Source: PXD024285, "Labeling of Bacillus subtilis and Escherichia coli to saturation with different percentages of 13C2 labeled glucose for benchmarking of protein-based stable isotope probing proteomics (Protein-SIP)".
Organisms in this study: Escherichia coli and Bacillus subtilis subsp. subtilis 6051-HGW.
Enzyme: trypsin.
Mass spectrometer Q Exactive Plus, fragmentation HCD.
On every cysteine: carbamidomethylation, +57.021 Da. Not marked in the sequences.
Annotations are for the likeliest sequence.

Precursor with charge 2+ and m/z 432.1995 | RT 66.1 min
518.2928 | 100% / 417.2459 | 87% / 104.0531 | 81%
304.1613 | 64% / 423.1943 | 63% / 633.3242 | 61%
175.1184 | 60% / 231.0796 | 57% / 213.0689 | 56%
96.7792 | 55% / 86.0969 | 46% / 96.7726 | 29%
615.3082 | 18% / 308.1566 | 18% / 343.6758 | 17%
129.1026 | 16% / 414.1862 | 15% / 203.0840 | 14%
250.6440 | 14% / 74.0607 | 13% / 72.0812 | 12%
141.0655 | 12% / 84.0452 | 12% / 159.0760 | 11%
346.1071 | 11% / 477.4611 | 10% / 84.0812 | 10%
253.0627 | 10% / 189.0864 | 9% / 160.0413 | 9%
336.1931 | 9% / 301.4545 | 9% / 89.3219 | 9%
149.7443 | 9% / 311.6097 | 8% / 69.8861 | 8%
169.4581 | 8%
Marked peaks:
175.1184  y1
304.1613  y2
203.0840  b2
423.1943  precursor-18^2+
84.0452  immonium E-18
86.0969  immonium L/I
104.0531  immonium M
Best match: AMLEDER
Assignment confidence: fairly high
Monoisotopic mass: 862.3855 Da; Precursor error: -1.2 ppm; Protein: Uncharacterized protein (ECs_2621, A0A0H3JET8); Taxon: Escherichia coli